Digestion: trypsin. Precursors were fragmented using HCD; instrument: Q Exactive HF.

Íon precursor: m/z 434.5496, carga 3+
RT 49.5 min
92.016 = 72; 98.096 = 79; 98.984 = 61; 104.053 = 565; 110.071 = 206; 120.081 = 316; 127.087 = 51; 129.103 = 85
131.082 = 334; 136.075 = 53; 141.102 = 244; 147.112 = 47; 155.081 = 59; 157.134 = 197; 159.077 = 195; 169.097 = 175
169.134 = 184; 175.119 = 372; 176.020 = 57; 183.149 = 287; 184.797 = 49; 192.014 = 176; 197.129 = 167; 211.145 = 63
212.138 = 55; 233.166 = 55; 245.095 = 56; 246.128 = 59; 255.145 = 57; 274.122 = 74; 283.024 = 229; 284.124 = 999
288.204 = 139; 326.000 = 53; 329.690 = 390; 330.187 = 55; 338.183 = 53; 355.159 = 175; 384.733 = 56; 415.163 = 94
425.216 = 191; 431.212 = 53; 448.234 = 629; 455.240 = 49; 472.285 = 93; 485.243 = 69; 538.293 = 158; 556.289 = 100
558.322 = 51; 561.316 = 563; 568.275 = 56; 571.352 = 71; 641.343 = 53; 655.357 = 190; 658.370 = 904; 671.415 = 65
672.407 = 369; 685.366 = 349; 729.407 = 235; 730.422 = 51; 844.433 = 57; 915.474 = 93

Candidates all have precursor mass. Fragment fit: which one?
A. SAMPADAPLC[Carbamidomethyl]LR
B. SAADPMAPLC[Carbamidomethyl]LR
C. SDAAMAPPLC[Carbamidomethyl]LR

A, SAMPADAPLC[Carbamidomethyl]LR. How many b and y ions match? 10 for A, 8 for B and 6 for C.

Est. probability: 0.99
Identified fragments:
175.119,y1
288.204,y2
448.234,y3
561.316,y4
658.370,y5
329.690,y5²⁺
729.407,y6
844.433,y7
915.474,y8
338.183,y9³⁺
159.077,b2
431.212,y3-NH3
641.343,y5-NH3
131.082,a2
141.102,int PA-CO
169.097,int PA
183.149,int PL-CO
211.145,int PL
246.128,int LC[Carbamidomethyl]-CO
274.122,int LC[Carbamidomethyl]
284.124,int PAD
355.159,int PADA
415.163,int MPAD
104.053,imm. M